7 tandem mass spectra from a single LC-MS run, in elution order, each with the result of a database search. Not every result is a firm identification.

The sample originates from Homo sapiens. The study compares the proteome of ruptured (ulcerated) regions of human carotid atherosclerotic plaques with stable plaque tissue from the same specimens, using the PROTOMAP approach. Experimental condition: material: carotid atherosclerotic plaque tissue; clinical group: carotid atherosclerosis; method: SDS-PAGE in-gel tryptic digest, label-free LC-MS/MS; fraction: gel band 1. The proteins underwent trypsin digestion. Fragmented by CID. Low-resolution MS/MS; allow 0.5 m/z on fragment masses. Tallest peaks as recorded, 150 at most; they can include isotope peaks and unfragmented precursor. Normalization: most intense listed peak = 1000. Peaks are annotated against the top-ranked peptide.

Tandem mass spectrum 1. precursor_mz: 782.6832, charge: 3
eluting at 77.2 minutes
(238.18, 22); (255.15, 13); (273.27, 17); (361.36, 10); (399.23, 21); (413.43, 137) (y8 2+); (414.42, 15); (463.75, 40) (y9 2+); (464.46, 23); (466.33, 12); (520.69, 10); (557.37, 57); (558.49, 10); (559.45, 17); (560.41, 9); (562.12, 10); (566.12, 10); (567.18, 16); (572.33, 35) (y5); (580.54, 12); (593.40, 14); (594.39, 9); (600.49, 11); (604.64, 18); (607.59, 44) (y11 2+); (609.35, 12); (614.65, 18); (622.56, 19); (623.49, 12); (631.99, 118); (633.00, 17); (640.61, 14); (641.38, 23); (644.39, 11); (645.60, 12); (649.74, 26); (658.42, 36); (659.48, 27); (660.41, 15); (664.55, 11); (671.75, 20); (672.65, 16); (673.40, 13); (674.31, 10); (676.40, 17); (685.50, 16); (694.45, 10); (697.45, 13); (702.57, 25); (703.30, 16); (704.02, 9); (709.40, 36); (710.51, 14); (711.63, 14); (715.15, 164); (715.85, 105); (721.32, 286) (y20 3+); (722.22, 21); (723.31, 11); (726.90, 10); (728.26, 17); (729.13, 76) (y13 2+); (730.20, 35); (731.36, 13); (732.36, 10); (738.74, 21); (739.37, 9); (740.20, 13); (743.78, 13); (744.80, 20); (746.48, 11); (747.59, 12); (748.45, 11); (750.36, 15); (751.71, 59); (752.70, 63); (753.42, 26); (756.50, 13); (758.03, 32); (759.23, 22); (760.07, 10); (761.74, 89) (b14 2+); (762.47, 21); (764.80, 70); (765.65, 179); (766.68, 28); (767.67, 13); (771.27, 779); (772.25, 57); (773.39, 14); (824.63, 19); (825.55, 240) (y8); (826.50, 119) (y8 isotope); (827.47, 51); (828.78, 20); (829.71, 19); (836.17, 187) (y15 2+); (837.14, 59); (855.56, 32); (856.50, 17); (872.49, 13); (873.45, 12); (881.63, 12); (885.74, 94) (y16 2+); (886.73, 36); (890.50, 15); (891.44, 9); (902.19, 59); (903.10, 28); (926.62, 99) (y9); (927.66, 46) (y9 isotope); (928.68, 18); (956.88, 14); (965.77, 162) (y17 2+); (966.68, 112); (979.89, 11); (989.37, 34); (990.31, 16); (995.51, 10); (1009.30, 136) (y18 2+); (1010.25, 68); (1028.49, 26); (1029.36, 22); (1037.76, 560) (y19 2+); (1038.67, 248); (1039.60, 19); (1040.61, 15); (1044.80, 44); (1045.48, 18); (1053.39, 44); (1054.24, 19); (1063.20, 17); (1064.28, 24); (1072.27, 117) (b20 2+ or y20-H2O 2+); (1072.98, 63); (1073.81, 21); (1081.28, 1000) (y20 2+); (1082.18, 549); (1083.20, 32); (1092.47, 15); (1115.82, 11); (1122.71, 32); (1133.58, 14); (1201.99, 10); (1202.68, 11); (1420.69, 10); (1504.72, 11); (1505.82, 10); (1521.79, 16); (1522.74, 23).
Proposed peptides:
1. GQSGSC(+57.02)VDVNEC(+71.04)LTPGVC(+57.02)AHGK (fairly confident)
Mods: carbamidomethylation on C6, propionamide on C12 and carbamidomethylation on C18

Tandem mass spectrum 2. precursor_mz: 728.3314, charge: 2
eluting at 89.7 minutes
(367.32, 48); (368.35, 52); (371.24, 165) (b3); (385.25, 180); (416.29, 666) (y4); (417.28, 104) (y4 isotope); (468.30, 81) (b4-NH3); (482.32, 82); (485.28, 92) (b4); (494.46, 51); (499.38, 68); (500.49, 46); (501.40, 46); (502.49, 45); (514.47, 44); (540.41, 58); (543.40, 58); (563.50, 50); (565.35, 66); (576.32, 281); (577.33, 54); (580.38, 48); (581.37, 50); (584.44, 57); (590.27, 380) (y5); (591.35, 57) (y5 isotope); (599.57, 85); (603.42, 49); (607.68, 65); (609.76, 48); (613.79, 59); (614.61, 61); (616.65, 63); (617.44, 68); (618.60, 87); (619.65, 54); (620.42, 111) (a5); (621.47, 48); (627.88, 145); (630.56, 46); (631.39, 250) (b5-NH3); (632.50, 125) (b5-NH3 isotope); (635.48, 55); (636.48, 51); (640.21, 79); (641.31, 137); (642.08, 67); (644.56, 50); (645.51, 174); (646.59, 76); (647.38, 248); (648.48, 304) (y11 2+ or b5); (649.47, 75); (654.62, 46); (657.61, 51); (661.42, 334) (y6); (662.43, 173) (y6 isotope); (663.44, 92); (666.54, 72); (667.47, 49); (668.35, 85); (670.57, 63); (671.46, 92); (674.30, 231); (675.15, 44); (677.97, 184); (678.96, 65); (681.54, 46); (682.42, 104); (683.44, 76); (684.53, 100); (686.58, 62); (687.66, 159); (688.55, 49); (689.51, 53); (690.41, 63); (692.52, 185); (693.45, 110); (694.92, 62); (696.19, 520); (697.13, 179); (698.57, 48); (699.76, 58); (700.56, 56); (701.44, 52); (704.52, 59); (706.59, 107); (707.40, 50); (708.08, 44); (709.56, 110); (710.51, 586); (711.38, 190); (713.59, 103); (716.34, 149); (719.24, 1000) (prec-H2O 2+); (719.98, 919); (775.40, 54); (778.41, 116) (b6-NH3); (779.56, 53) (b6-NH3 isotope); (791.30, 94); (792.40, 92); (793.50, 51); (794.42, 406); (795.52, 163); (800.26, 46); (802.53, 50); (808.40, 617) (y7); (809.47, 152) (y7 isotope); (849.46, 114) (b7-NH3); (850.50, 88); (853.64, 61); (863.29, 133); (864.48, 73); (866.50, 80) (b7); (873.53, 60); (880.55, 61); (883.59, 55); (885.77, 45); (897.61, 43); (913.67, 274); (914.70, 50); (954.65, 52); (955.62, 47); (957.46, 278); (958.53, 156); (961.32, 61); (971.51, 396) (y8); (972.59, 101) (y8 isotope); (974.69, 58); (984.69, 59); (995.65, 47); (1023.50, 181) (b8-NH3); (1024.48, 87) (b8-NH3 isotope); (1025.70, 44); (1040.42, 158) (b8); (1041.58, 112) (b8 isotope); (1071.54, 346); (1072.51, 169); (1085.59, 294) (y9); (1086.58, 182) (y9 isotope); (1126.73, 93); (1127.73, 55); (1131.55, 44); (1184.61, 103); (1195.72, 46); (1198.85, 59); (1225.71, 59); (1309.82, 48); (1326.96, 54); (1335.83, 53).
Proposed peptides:
1. C(+57.02)PLNYFAC(+71.04)PSGR (fairly confident)
Mods: carbamidomethylation on C1 and propionamide on C8

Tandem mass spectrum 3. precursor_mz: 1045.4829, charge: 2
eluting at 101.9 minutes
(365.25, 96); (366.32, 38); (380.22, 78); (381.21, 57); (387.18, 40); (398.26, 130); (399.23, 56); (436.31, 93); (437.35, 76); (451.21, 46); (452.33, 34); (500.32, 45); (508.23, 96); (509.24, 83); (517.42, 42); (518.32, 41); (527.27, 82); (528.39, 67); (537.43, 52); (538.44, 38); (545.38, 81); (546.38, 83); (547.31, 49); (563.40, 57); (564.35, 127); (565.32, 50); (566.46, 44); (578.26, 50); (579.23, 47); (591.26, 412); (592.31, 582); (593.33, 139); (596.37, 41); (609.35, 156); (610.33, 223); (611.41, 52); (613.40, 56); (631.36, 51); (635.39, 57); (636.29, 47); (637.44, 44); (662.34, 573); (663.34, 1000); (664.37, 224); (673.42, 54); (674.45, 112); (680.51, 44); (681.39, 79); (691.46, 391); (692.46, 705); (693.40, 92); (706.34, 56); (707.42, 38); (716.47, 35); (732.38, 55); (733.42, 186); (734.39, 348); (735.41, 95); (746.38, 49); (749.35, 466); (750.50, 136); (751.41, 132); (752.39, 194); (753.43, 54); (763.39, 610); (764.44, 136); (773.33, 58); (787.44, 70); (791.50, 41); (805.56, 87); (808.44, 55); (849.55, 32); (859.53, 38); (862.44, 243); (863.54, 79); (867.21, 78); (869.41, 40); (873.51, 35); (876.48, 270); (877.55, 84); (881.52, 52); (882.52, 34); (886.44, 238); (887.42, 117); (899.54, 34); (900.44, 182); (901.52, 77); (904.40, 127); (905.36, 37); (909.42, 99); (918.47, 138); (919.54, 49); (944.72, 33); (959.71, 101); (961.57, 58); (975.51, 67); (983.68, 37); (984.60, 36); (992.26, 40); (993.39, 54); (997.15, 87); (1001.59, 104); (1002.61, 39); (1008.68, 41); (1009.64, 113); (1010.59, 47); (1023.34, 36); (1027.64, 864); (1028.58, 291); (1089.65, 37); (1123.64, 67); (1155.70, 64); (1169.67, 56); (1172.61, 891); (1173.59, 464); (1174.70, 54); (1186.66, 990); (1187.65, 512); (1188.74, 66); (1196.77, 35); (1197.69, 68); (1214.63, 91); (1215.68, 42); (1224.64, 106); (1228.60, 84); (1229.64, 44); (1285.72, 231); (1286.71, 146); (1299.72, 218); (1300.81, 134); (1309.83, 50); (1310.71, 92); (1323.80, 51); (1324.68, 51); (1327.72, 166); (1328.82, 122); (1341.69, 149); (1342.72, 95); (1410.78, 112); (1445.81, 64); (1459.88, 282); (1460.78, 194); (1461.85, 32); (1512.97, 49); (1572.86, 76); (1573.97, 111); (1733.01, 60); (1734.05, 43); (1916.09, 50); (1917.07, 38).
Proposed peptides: no reliable match

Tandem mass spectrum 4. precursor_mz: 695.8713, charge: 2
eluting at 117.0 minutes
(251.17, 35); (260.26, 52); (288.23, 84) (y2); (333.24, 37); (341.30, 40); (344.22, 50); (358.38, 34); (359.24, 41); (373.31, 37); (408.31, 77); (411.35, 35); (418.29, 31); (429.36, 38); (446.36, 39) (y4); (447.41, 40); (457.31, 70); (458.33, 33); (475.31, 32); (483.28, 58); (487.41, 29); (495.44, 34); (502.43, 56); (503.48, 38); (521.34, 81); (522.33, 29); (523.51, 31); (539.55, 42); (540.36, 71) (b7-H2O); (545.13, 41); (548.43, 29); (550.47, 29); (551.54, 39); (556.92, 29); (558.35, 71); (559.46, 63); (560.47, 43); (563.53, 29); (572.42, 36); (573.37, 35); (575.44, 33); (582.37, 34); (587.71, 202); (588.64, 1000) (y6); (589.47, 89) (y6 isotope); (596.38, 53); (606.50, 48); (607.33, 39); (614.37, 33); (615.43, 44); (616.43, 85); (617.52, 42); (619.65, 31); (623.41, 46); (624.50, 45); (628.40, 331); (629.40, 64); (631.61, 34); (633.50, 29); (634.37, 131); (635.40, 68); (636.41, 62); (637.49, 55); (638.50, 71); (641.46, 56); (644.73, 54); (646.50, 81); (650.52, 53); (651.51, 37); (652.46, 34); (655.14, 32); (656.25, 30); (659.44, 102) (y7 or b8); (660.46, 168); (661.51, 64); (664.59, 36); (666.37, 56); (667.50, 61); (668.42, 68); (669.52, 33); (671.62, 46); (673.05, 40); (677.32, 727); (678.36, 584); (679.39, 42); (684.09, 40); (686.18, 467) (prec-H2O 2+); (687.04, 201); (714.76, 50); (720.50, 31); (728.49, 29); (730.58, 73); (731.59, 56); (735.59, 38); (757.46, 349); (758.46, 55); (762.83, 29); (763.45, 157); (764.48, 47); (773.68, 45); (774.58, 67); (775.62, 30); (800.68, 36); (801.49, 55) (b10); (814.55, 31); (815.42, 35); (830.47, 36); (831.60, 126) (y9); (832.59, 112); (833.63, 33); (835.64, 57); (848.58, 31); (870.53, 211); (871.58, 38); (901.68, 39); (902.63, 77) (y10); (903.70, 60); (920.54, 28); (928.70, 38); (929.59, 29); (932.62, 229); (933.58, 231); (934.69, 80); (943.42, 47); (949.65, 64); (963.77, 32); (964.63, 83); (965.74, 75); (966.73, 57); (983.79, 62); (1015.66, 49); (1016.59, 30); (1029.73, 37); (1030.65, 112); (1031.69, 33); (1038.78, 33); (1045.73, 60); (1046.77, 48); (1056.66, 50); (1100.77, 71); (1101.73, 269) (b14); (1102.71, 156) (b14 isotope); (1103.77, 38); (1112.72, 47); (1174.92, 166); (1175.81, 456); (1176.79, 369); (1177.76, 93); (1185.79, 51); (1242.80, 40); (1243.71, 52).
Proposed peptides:
1. MAAAAAATAAAAASIR selected as M+2 (leaning)

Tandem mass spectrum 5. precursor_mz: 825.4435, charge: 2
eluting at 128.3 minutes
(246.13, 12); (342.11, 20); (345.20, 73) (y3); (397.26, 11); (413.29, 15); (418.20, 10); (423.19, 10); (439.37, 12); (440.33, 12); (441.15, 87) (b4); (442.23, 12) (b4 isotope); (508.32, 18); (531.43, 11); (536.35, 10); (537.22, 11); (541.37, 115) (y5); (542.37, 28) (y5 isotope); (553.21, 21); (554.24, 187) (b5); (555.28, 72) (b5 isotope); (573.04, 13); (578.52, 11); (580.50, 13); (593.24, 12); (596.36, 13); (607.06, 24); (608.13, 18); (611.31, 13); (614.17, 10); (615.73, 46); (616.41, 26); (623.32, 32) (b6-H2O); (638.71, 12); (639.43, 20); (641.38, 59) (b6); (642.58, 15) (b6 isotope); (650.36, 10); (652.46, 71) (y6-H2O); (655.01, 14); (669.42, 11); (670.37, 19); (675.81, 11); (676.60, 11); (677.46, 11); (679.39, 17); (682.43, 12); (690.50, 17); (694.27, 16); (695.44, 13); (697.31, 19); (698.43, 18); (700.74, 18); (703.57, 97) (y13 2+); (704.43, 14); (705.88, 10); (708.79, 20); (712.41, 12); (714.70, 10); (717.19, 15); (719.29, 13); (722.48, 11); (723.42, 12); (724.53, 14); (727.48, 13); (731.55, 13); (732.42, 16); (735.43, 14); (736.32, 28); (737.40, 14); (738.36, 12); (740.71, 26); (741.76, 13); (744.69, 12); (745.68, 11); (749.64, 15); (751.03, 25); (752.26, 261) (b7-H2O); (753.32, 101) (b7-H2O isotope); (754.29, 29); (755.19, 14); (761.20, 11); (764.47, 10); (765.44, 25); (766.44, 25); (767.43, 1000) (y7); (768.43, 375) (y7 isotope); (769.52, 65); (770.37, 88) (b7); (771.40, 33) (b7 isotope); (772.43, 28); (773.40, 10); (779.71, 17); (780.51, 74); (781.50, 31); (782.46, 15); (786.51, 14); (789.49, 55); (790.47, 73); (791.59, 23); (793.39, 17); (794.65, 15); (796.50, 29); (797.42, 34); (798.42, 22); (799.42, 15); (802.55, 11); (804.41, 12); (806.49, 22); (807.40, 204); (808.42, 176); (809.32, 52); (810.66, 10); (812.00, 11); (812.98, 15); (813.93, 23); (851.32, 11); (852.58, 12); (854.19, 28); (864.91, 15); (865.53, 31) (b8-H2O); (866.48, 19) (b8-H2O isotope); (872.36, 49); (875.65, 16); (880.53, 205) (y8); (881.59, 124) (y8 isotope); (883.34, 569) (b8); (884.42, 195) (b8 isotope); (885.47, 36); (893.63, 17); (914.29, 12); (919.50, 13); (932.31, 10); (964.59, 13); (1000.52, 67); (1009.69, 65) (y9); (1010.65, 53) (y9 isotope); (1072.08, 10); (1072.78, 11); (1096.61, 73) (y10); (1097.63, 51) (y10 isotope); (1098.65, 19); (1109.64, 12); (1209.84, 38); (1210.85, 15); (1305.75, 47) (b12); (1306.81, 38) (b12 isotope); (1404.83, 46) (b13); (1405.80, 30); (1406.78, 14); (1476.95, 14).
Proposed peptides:
1. (+27.99)-DTPVLSELPEPVVAR (fairly confident)
Mods: formylation on the N-terminus

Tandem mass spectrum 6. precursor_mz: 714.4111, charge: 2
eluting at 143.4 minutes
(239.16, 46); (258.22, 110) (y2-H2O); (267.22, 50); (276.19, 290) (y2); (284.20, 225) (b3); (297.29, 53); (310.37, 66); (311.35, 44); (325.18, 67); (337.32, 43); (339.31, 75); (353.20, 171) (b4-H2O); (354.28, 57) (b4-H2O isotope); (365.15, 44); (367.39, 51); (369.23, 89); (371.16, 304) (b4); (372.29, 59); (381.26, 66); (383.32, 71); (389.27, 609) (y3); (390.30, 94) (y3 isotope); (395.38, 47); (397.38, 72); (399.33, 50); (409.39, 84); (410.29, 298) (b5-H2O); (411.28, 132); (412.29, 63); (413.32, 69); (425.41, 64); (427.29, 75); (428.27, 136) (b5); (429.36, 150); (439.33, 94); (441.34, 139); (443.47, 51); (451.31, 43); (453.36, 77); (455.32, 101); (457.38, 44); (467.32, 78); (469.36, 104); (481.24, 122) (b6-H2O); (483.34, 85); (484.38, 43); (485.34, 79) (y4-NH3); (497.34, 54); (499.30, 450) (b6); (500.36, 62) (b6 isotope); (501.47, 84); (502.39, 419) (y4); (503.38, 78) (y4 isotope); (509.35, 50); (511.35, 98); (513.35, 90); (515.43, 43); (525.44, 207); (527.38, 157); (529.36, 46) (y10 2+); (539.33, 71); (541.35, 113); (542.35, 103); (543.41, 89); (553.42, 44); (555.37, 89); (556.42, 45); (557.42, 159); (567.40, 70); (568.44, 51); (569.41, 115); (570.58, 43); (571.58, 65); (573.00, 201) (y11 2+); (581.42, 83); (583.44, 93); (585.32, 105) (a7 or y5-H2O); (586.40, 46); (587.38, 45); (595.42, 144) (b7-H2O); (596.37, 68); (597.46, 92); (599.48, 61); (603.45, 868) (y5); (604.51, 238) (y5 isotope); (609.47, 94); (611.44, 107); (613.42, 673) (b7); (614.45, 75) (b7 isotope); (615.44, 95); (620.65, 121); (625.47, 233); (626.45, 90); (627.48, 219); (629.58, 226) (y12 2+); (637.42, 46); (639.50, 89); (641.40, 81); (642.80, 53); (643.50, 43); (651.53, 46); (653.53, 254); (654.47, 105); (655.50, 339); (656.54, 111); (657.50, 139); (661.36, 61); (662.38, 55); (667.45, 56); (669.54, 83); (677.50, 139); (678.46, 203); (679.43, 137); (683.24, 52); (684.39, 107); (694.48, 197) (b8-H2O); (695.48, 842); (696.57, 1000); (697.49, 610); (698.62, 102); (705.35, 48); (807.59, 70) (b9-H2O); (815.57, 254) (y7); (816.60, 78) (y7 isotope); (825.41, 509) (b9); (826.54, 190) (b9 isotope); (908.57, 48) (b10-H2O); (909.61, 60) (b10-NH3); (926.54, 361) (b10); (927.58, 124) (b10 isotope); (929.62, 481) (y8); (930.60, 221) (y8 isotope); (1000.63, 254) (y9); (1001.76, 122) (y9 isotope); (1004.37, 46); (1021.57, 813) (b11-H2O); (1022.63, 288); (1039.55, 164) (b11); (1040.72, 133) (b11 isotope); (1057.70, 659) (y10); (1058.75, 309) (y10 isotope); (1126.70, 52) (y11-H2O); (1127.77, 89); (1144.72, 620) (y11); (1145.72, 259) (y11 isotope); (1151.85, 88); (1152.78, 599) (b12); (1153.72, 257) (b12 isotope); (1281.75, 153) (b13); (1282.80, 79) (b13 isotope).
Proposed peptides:
1. (+27.99)-AALSGANVLTLIEK (fairly confident)
Mods: formylation on the N-terminus

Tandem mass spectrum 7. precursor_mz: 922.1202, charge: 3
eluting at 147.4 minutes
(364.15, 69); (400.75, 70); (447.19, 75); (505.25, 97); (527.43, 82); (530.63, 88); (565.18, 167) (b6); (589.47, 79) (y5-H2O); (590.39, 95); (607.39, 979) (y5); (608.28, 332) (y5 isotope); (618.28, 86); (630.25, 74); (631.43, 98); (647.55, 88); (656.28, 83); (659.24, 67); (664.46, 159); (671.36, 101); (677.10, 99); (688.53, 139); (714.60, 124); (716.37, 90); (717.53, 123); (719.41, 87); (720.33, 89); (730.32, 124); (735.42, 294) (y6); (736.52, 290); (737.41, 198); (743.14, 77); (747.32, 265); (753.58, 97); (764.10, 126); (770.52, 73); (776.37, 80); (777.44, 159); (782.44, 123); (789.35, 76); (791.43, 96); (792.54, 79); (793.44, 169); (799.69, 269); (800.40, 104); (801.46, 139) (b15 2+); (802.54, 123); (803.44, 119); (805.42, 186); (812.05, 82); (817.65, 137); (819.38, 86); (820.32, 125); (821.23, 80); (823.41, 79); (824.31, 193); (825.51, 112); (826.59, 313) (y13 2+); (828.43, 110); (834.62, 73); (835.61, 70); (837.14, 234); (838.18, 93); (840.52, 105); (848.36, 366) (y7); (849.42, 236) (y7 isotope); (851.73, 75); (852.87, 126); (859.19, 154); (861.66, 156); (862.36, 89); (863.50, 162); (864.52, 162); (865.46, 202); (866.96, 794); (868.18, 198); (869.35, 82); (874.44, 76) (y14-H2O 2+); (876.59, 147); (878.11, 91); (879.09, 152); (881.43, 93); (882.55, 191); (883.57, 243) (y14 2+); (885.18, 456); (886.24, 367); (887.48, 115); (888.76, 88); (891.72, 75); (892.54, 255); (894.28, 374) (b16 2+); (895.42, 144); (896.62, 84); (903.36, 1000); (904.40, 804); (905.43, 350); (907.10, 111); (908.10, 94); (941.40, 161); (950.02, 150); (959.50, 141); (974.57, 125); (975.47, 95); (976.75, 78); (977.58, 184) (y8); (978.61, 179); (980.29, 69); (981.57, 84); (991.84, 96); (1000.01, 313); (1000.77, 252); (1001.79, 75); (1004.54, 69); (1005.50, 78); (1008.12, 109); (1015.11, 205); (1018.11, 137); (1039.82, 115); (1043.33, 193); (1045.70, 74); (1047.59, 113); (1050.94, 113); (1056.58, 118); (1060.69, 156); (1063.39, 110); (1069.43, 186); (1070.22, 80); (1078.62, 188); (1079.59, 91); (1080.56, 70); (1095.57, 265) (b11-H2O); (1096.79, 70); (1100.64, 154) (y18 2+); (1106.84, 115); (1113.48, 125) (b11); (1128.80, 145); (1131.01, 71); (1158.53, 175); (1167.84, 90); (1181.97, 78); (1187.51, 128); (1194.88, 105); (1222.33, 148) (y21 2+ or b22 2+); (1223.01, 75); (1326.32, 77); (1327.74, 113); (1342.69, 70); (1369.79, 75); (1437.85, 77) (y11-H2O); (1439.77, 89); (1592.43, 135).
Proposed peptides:
1. ASYSGVSLFSNPVQ(+0.98)YWEIQPSTFR (tentative)
2. ASYSGVSLFSNPVQYWEIQPSTFR selected as M+1 (doubtful)
3. ASYSGVSLFSN(+0.98)PVQYWEIQPSTFR (doubtful)
4. ASYSGVSLFSNPVQYWEIQ(+0.98)PSTFR (doubtful)